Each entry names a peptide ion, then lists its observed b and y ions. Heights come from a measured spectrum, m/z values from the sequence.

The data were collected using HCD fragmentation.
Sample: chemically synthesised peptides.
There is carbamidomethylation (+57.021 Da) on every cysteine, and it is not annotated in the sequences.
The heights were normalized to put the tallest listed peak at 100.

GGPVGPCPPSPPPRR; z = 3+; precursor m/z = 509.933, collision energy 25
115.050	1	b(2)
175.119	1	y(1)
212.103	8	b(3)
311.171	7	b(4)
368.193	9	b(5)
452.262	5	y(8)++
532.277	1	y(9)++
580.803	56	y(10)++
609.314	100	y(11)++
658.848	15	y(12)++
707.375	3	y(13)++
819.382	1	b(9)
906.414	1	b(10)

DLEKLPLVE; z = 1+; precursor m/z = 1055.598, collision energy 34
148.060	2	y(1)
229.118	34	b(2)
247.129	12	y(2)
358.161	36	b(3)
360.213	2	y(3)
457.266	34	y(4)
486.256	23	b(4)
570.350	9	y(5)
599.340	100	b(5)
696.393	7	b(6)
698.445	5	y(6)
809.477	5	b(7)
827.487	1	y(7)
908.545	8	b(8)

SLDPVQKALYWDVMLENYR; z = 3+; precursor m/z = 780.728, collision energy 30
175.119	11	y(1)
201.123	37	b(2)
316.150	28	b(3)
338.182	4	y(2)
413.200	3	y(6)++
413.203	3	b(4)
452.225	19	y(3)
558.308	3	b(10)++
581.268	60	y(4)
640.330	8	b(6)
694.352	87	y(5)
708.862	14	b(12)++
758.396	3	b(13)++
768.425	3	b(7)
825.392	100	y(6)
839.462	19	b(8)
924.461	45	y(7)
952.546	25	b(9)
1013.017	19	y(16)++
1039.488	59	y(8)
1070.530	4	y(17)++
1115.609	23	b(10)
1225.567	29	y(9)
1388.630	13	y(10)
1416.716	3	b(12)
1501.714	3	y(11)

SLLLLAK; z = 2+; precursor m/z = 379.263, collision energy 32
147.113	44	y(1)
201.123	60	b(2)
218.150	97	y(2)
279.205	1	y(5)++
314.207	9	b(3)
331.234	73	y(3)
427.292	1	b(4)
444.318	54	y(4)
557.402	100	y(5)
670.486	4	y(6)

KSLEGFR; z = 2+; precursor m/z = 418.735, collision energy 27
175.119	4	y(1)
216.134	4	b(2)
311.171	1	y(5)++
322.187	1	y(2)
329.218	1	b(3)
379.209	14	y(3)
458.261	1	b(4)
508.251	14	y(4)
515.282	1	b(5)
621.336	32	y(5)
662.351	1	b(6)
708.367	100	y(6)

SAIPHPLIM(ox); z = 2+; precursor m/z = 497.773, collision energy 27
159.076	18	b(2)
166.053	26	y(1)
272.160	12	b(3)
279.137	7	y(2)
358.708	1	b(7)++
362.197	4	y(6)++
369.213	1	b(4)
392.221	1	y(3)
415.250	1	b(8)++
418.739	9	y(7)++
489.274	36	y(4)
506.272	3	b(5)
603.325	1	b(6)
626.333	4	y(5)
716.409	6	b(7)
723.386	100	y(6)
829.493	12	b(8)
836.470	15	y(7)
907.507	1	y(8)

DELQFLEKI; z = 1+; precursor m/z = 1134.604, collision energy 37
245.077	100	b(2)
260.197	16	y(2)
358.161	49	b(3)
486.219	21	b(4)
502.324	8	y(4)
633.288	7	b(5)

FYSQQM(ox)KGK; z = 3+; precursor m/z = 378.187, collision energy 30
147.113	100	y(1)
204.134	40	y(2)
240.136	8	y(4)++
304.165	8	y(5)++
332.229	24	y(3)
368.195	7	y(6)++
411.711	74	y(7)++
479.265	13	y(4)
493.242	49	y(8)++
607.323	40	y(5)
735.382	9	y(6)
822.414	23	y(7)

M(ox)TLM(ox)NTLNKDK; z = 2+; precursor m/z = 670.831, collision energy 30
147.113	35	y(1)
249.090	100	b(2)
262.140	59	y(2)
362.174	41	b(3)
390.235	31	y(3)
490.247	10	y(8)++
504.278	44	y(4)
546.790	54	y(9)++
597.313	31	y(10)++
617.362	30	y(5)
718.409	15	y(6)
832.452	65	y(7)
979.488	96	y(8)
1092.572	51	y(9)
1193.620	9	y(10)

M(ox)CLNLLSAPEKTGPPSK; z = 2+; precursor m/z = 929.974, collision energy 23
147.113	5	y(1)
308.073	19	b(2)
421.157	16	b(3)
428.250	17	y(4)
485.272	14	y(5)
535.200	20	b(4)
586.320	11	y(6)
648.284	38	b(5)
714.414	9	y(7)
716.352	7	b(13)++
719.899	5	y(14)++
761.368	30	b(6)
776.441	12	y(15)++
813.405	3	b(15)++
843.457	4	y(8)
848.400	12	b(7)
856.921	9	b(16)++
919.438	18	b(8)
940.510	98	y(9)
1011.547	43	y(10)
1098.579	100	y(11)
1211.663	61	y(12)
1324.747	17	y(13)
1374.676	8	b(12)
1431.697	8	b(13)
1438.790	25	y(14)
1551.874	6	y(15)

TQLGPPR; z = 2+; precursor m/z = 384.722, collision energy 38
175.119	45	y(1)
230.114	41	b(2)
272.172	19	y(2)
369.224	27	y(3)
426.246	95	y(4)
539.330	100	y(5)

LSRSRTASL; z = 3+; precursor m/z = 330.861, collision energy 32
132.102	100	y(1)
201.123	17	b(2)
219.134	26	y(2)
300.682	86	b(5)++
351.206	93	b(6)++
357.224	12	b(3)
386.725	71	b(7)++
391.219	6	y(4)
395.730	9	y(7)++
430.241	91	b(8)++
439.246	82	y(8)++
634.352	9	y(6)
772.442	18	b(7)

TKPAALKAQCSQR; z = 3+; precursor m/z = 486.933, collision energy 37
175.119	10	y(1)
230.150	17	b(2)
303.178	3	y(2)
390.210	6	y(3)
439.219	24	y(7)++
495.761	15	y(8)++
531.280	22	y(9)++
550.240	17	y(4)
566.798	34	y(10)++
615.325	52	y(11)++
678.299	31	y(5)
749.336	100	y(6)
877.431	70	y(7)
990.515	27	y(8)
1061.552	17	y(9)
1132.589	11	y(10)